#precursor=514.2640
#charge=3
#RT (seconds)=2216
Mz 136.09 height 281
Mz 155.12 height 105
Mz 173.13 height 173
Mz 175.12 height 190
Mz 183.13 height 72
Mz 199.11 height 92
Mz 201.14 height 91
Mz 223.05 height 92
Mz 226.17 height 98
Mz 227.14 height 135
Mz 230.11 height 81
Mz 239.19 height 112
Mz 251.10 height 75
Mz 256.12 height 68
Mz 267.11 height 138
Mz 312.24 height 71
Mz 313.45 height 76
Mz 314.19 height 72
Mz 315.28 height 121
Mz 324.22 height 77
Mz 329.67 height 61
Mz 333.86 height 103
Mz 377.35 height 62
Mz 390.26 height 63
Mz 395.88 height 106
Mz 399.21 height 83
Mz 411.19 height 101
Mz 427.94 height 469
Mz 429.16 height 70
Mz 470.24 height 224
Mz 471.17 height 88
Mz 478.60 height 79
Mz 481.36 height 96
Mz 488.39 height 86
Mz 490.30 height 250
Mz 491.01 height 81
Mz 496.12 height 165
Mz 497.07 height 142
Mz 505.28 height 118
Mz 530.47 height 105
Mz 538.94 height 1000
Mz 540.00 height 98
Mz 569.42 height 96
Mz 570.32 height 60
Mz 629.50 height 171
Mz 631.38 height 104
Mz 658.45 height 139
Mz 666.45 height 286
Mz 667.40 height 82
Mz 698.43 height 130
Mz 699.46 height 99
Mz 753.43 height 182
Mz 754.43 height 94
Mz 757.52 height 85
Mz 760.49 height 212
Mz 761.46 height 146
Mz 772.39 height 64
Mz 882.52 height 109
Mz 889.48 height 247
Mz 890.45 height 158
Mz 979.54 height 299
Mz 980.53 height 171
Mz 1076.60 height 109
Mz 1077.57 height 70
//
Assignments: 136.09 -> imm(Y) | 173.13 -> a2 | 175.12 -> y1 | 183.13 -> b2-H2O | 201.14 -> b2 | 312.24 -> y2 | 333.86 -> y6²⁺ | 377.35 -> y7²⁺ | 399.21 -> y3 | 470.24 -> y4 | 471.17 -> y4 M+1 | 490.30 -> y9²⁺ | 538.94 -> y10²⁺ | 569.42 -> y5 | 631.38 -> a6 | 666.45 -> y6 | 667.40 -> y6 M+1 | 753.43 -> y7 | 754.43 -> y7 M+1 | 882.52 -> y8 | 979.54 -> y9 | 980.53 -> y9 M+1 | 1076.60 -> y10 | 1077.57 -> y10 M+1
Peptide matches: {"ISYTPPESPVASHR": "99%"}
Modified residues: none
Chemical formula: C68H105N19O22
Monoisotopic mass: 1539.7682 Da
Mass error: +1.3 ppm
Backbone bonds with an ion: 11 of 13
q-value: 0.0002
Protein: Transcription factor ETV6 (Etv6, P97360)
Position in protein: 15-28
Residues the ladder does not order: I1-S2, Y3-T4

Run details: The specimen is from Mus musculus. The proteins were cleaved with trypsin. Fragment m/z values are accurate only to about 0.5.